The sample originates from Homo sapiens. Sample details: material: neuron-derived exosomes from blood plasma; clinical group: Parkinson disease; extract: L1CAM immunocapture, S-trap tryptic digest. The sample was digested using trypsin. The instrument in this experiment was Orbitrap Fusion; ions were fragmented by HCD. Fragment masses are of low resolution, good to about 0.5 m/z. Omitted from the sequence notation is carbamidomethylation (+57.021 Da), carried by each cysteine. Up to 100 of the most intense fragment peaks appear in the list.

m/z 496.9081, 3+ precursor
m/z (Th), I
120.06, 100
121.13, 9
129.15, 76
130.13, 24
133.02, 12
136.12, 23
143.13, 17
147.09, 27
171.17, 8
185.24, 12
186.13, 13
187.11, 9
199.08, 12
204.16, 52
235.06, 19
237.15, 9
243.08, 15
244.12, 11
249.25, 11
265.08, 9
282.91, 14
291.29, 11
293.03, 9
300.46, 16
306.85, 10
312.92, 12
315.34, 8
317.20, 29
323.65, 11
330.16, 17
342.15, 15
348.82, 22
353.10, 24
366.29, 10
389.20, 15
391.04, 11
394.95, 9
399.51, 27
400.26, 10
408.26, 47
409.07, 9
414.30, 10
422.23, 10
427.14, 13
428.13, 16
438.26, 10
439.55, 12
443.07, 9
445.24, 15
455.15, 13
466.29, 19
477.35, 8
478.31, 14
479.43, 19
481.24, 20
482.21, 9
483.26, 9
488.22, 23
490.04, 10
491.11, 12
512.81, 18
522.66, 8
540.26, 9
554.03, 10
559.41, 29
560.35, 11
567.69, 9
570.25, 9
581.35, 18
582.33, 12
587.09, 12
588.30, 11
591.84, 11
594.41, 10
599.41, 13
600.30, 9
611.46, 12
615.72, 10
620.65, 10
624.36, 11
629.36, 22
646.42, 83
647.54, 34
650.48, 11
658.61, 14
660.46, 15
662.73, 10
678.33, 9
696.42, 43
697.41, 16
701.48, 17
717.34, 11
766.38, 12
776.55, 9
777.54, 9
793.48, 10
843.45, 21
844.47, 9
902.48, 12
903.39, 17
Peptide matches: {"SQHLDN[+0.9840]FSNQIGK": 0.98}
Chemical formula: C63H97N19O23; Calculated monoisotopic mass: 1487.7005 Da; Intensity explained: 40%; Bonds covered: 10 of 12; Source protein: Coagulation factor V (F5, P12259); Position in protein: 377-389; Neutral mass: 1487.702 Da
Assigned peaks:
mz,ion
120.06,Imm-F
646.42,y6+
129.15,y1-H2O+
204.16,y2+
696.42,b6+
647.54,y6+ isotope
559.41,y5+
317.20,y3+
147.09,y1+
348.82,b6++
843.45,b7+
466.29,b4+
581.35,b5+
701.48,y12++
697.41,b6+ isotope
445.24,y4+
186.13,y2-H2O+
199.08,b2-NH3+
560.35,y5+ isotope
793.48,y7+
422.23,b7++
844.47,b7+ isotope